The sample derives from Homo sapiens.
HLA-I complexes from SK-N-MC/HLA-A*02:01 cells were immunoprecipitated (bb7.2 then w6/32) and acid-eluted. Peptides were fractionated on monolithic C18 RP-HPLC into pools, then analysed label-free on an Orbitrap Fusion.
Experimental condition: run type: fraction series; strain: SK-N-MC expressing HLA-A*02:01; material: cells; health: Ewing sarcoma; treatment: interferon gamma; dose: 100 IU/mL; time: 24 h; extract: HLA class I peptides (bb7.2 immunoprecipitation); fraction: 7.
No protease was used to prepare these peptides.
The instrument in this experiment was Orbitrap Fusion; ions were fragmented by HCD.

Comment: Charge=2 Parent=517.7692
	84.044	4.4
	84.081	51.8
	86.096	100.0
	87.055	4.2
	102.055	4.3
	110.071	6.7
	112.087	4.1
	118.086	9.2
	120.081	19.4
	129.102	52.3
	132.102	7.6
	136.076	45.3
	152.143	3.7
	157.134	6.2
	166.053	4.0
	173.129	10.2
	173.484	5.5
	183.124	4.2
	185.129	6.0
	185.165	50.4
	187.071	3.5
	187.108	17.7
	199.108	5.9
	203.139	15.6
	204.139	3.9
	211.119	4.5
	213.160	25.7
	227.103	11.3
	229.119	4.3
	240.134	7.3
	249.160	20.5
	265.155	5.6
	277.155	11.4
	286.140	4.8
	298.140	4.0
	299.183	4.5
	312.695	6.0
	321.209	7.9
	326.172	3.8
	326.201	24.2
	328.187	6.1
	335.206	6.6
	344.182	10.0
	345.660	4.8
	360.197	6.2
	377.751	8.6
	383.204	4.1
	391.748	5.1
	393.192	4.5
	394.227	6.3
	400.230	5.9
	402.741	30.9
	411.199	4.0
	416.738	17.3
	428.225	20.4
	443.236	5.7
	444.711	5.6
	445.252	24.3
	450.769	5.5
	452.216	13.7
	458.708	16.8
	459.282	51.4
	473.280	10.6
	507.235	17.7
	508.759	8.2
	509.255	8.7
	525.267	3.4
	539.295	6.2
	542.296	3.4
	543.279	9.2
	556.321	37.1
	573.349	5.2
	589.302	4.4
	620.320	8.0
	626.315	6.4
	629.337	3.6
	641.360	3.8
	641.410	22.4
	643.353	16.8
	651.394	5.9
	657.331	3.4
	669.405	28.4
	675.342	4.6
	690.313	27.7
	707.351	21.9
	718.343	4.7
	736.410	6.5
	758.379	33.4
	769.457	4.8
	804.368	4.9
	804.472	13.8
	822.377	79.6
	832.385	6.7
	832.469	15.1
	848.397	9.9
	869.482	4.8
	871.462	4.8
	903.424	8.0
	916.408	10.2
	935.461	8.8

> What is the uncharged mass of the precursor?
Evaluating 2 × (m/z − 1.00728) gives 1033.524 Da.

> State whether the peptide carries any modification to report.
Yes, this peptide carries oxidation on M9.

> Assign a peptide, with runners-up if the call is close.
VLDSLNARM(+15.99) 99%

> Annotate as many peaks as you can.
m/z 86.096: imm. L/I
m/z 87.055: imm. N
m/z 102.055: y1-64
m/z 112.087: imm. R-17
m/z 166.053: y1
m/z 185.165: a2
m/z 213.160: b2
m/z 328.187: b3
m/z 393.192: y3
m/z 443.236: y4-64
m/z 507.235: y4
m/z 508.759: precursor-18^2+
m/z 509.255: precursor-17^2+
m/z 556.321: y5-64
m/z 620.320: y5
m/z 643.353: y6-64
m/z 707.351: y6
m/z 758.379: y7-64
m/z 804.368: y7-18
m/z 822.377: y7
m/z 869.482: b8
m/z 871.462: y8-64
m/z 935.461: y8
Looks chimeric with: KLDADM(+15.99)PEV (2+), giving y1 118.086, y3 344.182, b5 543.279, b6 690.313, b8 916.408